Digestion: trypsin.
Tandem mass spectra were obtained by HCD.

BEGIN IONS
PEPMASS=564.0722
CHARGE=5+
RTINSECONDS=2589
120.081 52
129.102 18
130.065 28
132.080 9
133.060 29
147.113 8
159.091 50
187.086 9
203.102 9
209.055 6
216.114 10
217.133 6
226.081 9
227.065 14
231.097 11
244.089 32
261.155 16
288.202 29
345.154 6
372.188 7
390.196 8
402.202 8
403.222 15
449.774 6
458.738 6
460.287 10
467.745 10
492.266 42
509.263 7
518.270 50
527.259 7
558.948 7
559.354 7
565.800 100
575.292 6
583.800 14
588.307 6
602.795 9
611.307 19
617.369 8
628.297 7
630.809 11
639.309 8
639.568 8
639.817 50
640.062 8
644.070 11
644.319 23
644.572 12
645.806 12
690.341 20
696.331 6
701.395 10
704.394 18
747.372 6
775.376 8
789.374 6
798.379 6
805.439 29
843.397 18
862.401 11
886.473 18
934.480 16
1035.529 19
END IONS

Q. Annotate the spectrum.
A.
* 120.081 = F immonium
* 518.270 = y9++
* 159.091 = W immonium
* 639.817 = y11++
* 244.089 = b2
* 805.439 = y7
* 690.341 = y12++
* 1035.529 = y9
* 611.307 = y10++
* 129.102 = y1-H2O
* 704.394 = y6
* 261.155 = y2
* 934.480 = y8
* 403.222 = y7++
* 227.065 = b2-NH3
* 645.806 = b11++
* 630.809 = y11-H2O++
* 862.401 = b7
* 231.097 = internal-TE
* 467.745 = y8++
* 203.102 = internal-TE-CO
* 602.795 = y10-NH3++
* 187.086 = y3-NH3++
* 226.081 = b2-H2O
* 775.376 = b6
* 147.113 = y1
* 390.196 = y3
* 509.263 = y9-H2O++
* 372.188 = y3-H2O
* 628.297 = b5
* 747.372 = a6
* 345.154 = internal-TGW
* 789.374 = b14-H2O++
* 458.738 = y8-H2O++
* 798.379 = b14++

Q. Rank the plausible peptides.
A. DQIDRFSKENGFTGWTETSVKENK
Posterior probability: 99%

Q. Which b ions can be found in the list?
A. b2, b5, b6, b7, b11 and b14.

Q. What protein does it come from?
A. Ras-related protein Rab-7L1 (RAB29, O14966), residues 137 to 160.

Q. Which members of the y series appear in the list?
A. y1, y2, y3, y6, y7, y8, y9, y10, y11 and y12.

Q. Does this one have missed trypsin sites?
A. n = 3; after R5, K8 and K21.